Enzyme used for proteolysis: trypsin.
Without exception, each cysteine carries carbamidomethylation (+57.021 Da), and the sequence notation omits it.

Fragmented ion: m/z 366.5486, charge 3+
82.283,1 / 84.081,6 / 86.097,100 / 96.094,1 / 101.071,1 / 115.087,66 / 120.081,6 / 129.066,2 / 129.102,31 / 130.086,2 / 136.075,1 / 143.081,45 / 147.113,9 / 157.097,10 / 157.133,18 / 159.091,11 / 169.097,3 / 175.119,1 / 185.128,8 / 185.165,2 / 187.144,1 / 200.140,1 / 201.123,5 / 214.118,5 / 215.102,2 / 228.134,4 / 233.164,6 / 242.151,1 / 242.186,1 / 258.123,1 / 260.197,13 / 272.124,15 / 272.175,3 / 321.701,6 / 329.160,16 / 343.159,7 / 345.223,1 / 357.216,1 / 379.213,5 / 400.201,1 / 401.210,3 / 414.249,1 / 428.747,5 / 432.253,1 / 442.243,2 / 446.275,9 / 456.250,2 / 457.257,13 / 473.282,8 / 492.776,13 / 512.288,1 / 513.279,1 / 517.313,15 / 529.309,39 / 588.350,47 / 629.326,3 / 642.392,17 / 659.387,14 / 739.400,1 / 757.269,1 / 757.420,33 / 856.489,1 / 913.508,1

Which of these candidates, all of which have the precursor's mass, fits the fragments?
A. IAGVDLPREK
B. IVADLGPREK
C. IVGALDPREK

A, that is, IAGVDLPREK.

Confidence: 0.99
Matched peaks: 84.081 = imm. K-NH3, 86.097 = imm. L/I, 101.071 = internal-AG-CO, 129.066 = internal-AG, 129.102 = y_1-H2O, 130.086 = y_1-NH3, 147.113 = y_1, 157.097 = internal-GV, 157.133 = a_2, 185.128 = b_2, 215.102 = internal-VD, 228.134 = internal-AGV, 242.151 = b_3, 272.124 = internal-GVD, 321.701 = y_5(2+), 343.159 = internal-AGVD, 379.213 = y_6(2+), 414.249 = y_3-H2O, 428.747 = y_7(2+), 432.253 = y_3, 456.250 = b_5, 457.257 = y_8(2+), 492.776 = y_9(2+), 512.288 = y_4-NH3, 529.309 = y_4, 642.392 = y_5, 757.420 = y_6, 856.489 = y_7, 913.508 = y_8